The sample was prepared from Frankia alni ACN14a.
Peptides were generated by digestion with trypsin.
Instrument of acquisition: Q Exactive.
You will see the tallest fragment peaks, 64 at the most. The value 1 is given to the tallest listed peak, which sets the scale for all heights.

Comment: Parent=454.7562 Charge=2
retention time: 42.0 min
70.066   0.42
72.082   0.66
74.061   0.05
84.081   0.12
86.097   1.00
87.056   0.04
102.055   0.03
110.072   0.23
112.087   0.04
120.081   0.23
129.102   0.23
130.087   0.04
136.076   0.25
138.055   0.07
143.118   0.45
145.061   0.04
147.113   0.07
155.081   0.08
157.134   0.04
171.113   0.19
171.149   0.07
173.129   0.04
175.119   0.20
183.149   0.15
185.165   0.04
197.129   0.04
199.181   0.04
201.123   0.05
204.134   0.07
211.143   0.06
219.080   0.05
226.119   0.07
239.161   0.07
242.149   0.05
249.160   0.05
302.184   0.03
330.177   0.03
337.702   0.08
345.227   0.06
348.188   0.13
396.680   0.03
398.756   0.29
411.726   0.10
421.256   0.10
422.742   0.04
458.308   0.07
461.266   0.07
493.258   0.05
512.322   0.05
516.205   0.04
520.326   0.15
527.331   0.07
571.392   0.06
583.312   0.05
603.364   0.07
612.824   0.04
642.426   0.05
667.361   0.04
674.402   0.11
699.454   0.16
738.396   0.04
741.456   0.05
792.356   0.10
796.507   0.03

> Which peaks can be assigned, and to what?
immonium L/I = 86.10 | immonium V = 72.08 | a2 = 143.12 | immonium F = 120.08 | y1 = 175.12 | b2 = 171.11 | y4 = 520.33 | y6-64 = 674.40 | y3 = 421.26 | y5-64 = 603.36 | b3 = 242.15 | internal AM[+15.9949] = 219.08 | y6 = 738.40 | y5 = 667.36 | immonium R-17 = 112.09

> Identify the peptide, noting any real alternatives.
1. GLAM[+15.9949]VFVR (0.99)

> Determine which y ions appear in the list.
y1, y3, y4, y5 and y6.

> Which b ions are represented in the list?
b2 and b3.